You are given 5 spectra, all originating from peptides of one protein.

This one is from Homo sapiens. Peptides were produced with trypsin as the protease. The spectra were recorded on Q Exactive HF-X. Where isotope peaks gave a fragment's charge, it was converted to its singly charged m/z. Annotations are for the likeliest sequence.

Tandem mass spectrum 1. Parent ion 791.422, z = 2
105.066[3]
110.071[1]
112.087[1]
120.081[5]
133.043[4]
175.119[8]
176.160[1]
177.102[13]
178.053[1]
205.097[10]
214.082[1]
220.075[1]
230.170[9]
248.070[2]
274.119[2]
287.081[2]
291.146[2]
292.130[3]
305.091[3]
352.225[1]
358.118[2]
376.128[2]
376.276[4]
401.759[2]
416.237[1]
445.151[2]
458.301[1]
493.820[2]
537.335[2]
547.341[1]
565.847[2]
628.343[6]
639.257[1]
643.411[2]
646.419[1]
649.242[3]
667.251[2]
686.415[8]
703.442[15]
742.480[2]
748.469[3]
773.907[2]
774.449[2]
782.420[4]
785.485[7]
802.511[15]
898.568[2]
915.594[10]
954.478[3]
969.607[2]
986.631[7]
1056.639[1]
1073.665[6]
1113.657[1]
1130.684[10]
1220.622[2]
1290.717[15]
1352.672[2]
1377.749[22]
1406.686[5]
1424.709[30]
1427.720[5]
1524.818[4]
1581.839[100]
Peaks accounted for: y1 +R 175.12 | y4 +GGK[TMT6plex] 646.42 | y5 +G 703.44 | y6 +V 802.51 | y7 +I 915.59 | y7²⁺ 458.30 | y8 +A 986.63 | y8²⁺ 493.82 | y9 +S 1073.67 | y9²⁺ 537.34 | y10 +G 1130.68 | y10²⁺ 565.85 | y11 +C[Carbamidomethyl] 1290.72 | y12 +S 1377.75 | y13 +F 1524.82 | b2 +GF 205.10 | b3 +S 292.13 | b7 667.25 | y5-NH3 686.42 | y6-NH3 785.49 | y7-NH3 898.57 | y8-NH3 969.61 | y9-NH3 1056.64 | y10-NH3 1113.66 | b3-H2O 274.12 | b7-H2O 649.24 | a2 177.10 | a7 639.26 | p-H2O²⁺ 782.42 | p 1581.84 | int SC[Carbamidomethyl]-CO 220.08 | int SC[Carbamidomethyl] 248.07 | int SC[Carbamidomethyl]G-H2O 287.08 | int SC[Carbamidomethyl]G 305.09 | int C[Carbamidomethyl]GSA 376.13 | Imm-R-NH3 112.09 | Imm-F 120.08 | Imm-C(cam) 133.04 | whole tag 230.17
Putative peptide: GFSC[Carbamidomethyl]GSAIVGGGK[TMT6plex]R - confident, 99%

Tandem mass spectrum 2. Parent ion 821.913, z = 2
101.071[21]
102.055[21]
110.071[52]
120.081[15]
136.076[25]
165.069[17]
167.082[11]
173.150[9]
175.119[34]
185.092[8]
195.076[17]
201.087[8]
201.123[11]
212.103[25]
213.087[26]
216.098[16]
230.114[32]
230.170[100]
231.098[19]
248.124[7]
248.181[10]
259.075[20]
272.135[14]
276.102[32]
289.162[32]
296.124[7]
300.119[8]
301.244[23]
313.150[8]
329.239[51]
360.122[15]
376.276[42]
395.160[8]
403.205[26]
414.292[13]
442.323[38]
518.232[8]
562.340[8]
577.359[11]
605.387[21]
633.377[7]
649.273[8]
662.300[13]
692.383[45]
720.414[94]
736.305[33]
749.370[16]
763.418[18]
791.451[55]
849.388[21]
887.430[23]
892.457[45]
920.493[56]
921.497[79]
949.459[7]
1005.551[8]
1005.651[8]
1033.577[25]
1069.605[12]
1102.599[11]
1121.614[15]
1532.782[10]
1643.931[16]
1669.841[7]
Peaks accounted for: y2 +QT 248.12 | y3 +M[Oxidation] 395.16 | b1 +[TMT6plex]-V 329.24 | b2 +L 442.32 | b3 +Y 605.39 | b4 +D 720.41 | b5 +A 791.45 | b6 +E 920.49 | b7 +L 1033.58 | y1-H2O 102.06 | y2-H2O 230.11 | y2-NH3 231.10 | b8-H2O 1102.60 | a1 301.24 | Imm-Q 101.07 | Imm-Y 136.08 | whole tag 230.17
Putative peptide: [TMT6plex]-VLYDAELSQM[Oxidation]QT - confident, 99%

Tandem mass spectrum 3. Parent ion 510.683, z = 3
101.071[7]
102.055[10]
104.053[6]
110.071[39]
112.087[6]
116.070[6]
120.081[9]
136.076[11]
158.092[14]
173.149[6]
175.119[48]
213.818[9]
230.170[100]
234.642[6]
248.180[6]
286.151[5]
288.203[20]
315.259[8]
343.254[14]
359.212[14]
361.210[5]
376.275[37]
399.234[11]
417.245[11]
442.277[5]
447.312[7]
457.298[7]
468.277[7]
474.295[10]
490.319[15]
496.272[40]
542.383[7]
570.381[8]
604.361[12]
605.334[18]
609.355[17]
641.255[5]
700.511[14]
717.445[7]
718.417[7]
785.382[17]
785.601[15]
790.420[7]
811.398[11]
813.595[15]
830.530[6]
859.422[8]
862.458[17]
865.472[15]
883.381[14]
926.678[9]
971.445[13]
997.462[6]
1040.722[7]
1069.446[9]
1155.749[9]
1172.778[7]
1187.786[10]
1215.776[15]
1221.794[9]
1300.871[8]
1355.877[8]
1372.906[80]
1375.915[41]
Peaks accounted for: y1 +K[TMT6plex] 376.28 | y2 +N 490.32 | y3 +N 604.36 | y4 +L 717.45 | y5 +L 830.53 | y6 +K[TMT6plex] 1187.79 | b1 +[TMT6plex]-I 343.25 | b2 +K[TMT6plex] 700.51 | b3 +L 813.60 | b4 +L 926.68 | b5 +N 1040.72 | a1 315.26 | a3 785.60 | whole tag 230.17
Putative peptide: [TMT6plex]-IK[TMT6plex]LLNNK[TMT6plex] - confident, 99%

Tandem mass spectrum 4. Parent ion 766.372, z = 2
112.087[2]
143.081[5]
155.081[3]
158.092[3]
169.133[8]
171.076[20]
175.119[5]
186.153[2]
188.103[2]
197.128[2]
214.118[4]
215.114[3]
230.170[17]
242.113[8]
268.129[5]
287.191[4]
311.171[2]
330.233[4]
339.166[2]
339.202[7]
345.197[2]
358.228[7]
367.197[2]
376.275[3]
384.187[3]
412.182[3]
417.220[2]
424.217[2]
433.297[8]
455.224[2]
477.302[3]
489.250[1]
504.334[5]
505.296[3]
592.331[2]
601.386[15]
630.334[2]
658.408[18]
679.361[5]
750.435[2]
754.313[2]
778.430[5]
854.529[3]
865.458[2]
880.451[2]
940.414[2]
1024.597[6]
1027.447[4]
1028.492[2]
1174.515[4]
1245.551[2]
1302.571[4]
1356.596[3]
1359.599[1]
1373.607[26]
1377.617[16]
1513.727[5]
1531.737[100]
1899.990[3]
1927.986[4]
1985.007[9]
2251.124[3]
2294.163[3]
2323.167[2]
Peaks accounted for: y1 +R 175.12 | y5 417.22 | y8 +SM[Dioxidation]S 754.31 | y10 +SV 940.41 | y11 +S 1027.45 | y12 +F 1174.52 | y13 +A 1245.55 | b1 +[TMT6plex]-G 287.19 | b2 +A 358.23 | b3 +F 505.30 | b4 +S 592.33 | b5 +S 679.36 | b6 +V 778.43 | b7 +S 865.46 | b8 +M[Dioxidation] 1028.49 | y1-NH3 158.09 | y2-NH3 215.11 | a2 330.23 | a3 477.30 | a6 750.44 | p 1531.74 | Imm-R-NH3 112.09 | whole tag 230.17
Putative peptide: [TMT6plex]-GAFSSVSM[Dioxidation]SGGAGR - probable, 90%

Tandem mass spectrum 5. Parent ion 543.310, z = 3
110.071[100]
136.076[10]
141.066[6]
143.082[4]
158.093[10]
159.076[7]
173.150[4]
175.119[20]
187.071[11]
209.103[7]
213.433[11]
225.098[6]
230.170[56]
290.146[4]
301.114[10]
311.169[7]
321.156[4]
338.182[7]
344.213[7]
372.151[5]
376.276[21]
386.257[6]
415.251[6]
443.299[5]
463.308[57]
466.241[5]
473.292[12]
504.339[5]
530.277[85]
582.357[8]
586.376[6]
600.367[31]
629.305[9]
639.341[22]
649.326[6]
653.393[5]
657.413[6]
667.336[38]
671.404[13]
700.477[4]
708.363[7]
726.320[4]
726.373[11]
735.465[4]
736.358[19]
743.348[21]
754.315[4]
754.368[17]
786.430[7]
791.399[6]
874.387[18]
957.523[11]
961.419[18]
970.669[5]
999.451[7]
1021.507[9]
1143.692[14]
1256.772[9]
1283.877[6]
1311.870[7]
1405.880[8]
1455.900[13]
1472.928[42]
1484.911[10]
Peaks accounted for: y1 +K[TMT6plex] 376.28 | y2 +S 463.31 | y3 +H 600.37 | y4 +A 671.40 | y5 +D 786.43 | y6 +K[TMT6plex] 1143.69 | y7 +L 1256.77 | b2 +GE 187.07 | b3 +N 301.11 | b4 +A 372.15 | b7 +LK[TMT6plex]D 957.52 | y3-H2O 582.36 | y4-H2O 653.39 | a2 159.08 | int LK[TMT6plex]D 586.38 | int ALK[TMT6plex]D 657.41 | Imm-H 110.07 | whole tag 230.17
Putative peptide: GENALK[TMT6plex]DAHSK[TMT6plex] - confident, 99%

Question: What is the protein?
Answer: Keratin, type II cytoskeletal 4 (KRT4, P19013).

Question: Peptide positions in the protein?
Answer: GFSCGSAIVGGGKR (14-27), GAFSSVSMSGGAGR (28-41), IKLLNNK (141-147), VLYDAELSQMQT (274-285), GENALKDAHSK (390-400).

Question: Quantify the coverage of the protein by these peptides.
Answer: 58 of 520 amino acid residues (11%).